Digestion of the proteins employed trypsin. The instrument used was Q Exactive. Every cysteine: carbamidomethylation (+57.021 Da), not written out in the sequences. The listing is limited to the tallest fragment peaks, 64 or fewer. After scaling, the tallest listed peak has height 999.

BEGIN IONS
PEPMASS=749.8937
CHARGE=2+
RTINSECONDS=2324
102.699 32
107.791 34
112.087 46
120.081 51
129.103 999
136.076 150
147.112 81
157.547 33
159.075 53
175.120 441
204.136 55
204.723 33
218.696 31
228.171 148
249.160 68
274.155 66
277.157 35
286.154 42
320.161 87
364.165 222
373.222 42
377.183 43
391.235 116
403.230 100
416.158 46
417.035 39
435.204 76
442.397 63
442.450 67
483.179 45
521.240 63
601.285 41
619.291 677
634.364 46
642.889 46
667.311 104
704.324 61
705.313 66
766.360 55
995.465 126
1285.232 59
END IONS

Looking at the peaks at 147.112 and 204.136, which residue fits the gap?
Subtraction gives 57.024, which matches the residue mass of glycine (G) (57.021).

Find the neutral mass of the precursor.
With 1.00728 as the proton mass, (m/z − 1.00728) × 2 = 1497.773 Da.

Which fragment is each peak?
y(1)+ 147.112, y(2)+ 204.136, y(3)+ 364.165, y(4)+ 435.204, y(6)+ 619.291, y(7)+ 766.360, y(10)+ 995.465, b(2)+ 228.171, b(3)+ 391.235, y(1)-H2O+ 129.103, y(6)-H2O+ 601.285, b(3)-H2O+ 373.222, internal TGAF 377.183, F immonium 120.081, Y immonium 136.076

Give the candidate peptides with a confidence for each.
VKYITGAFPSACGK (confidence 0.99)

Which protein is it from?
Phosphoenolpyruvate carboxykinase [GTP] (pckG, A0A0B7H049, Treponema phagedenis), residues 255 to 268.